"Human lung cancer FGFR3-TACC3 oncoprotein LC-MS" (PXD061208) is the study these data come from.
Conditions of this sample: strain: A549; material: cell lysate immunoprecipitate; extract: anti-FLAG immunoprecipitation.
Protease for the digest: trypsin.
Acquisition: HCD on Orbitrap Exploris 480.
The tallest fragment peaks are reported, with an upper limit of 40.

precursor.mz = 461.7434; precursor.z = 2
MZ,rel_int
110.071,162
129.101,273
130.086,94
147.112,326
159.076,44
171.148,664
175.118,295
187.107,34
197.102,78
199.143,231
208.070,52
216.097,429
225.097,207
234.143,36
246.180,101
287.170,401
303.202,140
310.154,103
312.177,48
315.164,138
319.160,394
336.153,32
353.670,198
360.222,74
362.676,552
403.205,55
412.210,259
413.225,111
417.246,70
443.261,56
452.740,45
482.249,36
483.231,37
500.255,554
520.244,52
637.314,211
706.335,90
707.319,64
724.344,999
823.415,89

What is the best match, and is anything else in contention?
VVSHSTHR
Confidence in the match: very strong

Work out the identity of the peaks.
- 175.12: y_1
- 312.18: y_2
- 413.23: y_3
- 500.26: y_4
- 637.31: y_5
- 319.16: y_5++
- 724.34: y_6
- 362.68: y_6++
- 823.42: y_7
- 412.21: y_7++
- 199.14: b_2
- 482.25: y_4-H2O
- 483.23: y_4-NH3
- 310.15: y_5-H2O++
- 706.34: y_6-H2O
- 707.32: y_6-NH3
- 353.67: y_6-H2O++
- 403.21: y_7-H2O++
- 171.15: a_2
- 452.74: parent-H2O++
- 187.11: int VS
- 197.10: int SH-CO
- 225.10: int SH
- 110.07: imm. H

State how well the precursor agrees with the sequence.
The calculated m/z comes out at 461.7463, for an error of -6.3 ppm.

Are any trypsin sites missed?
No missed sites.

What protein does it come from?
Eukaryotic translation initiation factor 3 subunit M (EIF3M, Q7L2H7), residues 333 to 340.